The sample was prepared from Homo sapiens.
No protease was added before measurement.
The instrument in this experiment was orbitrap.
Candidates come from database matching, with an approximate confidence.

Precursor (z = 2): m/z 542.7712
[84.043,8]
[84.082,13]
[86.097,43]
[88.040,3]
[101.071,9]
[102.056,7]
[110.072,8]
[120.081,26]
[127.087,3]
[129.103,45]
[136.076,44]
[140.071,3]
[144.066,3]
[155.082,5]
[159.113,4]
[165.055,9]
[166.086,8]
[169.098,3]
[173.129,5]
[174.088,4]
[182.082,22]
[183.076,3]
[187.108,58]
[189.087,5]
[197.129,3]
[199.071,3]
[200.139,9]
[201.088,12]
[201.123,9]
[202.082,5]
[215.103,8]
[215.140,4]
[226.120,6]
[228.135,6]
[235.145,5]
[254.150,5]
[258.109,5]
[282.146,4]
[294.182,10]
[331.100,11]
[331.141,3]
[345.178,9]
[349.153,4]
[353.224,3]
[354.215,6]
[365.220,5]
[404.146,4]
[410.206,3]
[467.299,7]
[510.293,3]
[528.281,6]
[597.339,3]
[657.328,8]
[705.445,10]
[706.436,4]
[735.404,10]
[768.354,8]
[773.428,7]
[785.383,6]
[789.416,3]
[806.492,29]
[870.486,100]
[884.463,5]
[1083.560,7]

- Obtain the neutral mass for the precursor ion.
  1083.528 Da, where the mass equals 2 times (m/z − 1.00728).

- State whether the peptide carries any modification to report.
  None.

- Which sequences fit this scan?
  {"EAVQEYAKF": 0.99}

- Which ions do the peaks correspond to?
  - 136.076: Imm-Y
- 120.081: Imm-F
- 84.082: Imm-K-17
- 201.088: b2
- 294.182: y2
- 101.071: Imm-Q
- 768.354: y6-17
- 84.043: Imm-E-18
- 166.086: y1
- 657.328: y5
- 102.056: a1
- 528.281: y4
- 785.383: y6
- 884.463: y7
- 365.220: y3
- 282.146: b3-18
- 183.076: b2-18
- 410.206: b4-18

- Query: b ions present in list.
  b2.